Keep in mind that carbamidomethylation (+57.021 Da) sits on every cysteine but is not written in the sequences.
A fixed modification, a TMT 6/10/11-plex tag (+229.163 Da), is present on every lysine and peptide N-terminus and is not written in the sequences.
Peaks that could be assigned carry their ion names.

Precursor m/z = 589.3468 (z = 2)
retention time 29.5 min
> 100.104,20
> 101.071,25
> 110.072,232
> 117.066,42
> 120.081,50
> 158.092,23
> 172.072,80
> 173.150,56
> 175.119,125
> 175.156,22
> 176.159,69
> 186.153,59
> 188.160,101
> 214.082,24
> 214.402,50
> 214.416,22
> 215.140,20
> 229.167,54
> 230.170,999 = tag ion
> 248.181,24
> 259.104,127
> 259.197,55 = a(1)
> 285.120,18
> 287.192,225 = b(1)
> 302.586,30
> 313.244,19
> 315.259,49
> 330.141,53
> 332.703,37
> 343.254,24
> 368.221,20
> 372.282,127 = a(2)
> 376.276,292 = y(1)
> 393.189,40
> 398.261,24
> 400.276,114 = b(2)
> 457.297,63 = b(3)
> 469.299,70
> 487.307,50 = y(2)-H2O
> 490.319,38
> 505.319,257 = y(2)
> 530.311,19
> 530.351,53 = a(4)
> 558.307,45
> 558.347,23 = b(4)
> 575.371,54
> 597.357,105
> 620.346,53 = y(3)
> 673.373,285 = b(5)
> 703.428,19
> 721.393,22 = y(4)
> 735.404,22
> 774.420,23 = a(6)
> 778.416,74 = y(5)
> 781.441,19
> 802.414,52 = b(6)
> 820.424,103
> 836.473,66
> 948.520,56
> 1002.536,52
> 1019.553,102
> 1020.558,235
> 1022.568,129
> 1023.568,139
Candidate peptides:
#1 GLGTDEK (0.50)
#2 GIGTDEK (0.50)
Observed mass: 1176.679 Da

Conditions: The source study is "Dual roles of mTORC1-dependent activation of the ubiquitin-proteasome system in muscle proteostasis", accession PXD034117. This one is from Mus musculus. The sample: material: skeletal muscle. Proteins were cut into peptides with trypsin. Spectrometer: Q Exactive HF.